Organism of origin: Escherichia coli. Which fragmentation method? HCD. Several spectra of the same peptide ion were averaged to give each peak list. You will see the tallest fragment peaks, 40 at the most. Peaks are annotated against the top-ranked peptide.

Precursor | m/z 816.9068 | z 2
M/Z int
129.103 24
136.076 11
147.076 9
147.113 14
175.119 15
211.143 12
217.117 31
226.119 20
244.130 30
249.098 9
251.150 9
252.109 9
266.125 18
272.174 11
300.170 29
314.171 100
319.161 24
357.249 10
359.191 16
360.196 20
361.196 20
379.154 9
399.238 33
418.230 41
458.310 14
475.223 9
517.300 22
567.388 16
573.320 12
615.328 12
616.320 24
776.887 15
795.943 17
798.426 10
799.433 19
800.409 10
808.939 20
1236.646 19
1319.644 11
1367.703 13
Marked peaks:
175.12  y1
249.10  b2-NH3
266.13  b2
379.15  b3-H2O
615.33  y6-NH3
1236.65  y11
1367.70  y12
Best hit: HQMPAWHLITADGR
Confidence: 0.60